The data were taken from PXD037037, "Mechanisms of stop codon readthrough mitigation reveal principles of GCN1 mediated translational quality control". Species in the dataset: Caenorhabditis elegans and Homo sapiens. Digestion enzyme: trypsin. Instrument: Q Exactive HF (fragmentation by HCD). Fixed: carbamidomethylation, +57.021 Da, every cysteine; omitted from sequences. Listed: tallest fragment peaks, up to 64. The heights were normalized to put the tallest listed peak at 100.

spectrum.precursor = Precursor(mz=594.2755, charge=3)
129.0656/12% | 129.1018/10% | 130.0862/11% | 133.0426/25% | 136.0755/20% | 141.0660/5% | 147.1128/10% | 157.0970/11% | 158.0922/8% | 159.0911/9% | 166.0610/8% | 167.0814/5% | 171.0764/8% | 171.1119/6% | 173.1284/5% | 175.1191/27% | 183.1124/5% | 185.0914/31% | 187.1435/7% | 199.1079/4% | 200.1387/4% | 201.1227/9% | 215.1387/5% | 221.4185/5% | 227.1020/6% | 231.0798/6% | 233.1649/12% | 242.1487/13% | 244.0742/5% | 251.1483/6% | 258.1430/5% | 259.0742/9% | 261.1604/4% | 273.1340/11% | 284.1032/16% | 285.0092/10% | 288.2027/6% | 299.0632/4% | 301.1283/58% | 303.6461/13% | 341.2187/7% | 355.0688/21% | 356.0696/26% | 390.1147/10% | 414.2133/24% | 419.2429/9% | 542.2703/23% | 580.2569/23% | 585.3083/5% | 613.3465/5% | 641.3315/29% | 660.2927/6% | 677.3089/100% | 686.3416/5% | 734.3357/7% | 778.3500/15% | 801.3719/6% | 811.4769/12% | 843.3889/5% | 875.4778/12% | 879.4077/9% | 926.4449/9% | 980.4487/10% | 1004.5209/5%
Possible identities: none found
Observed mass: 1779.805 Da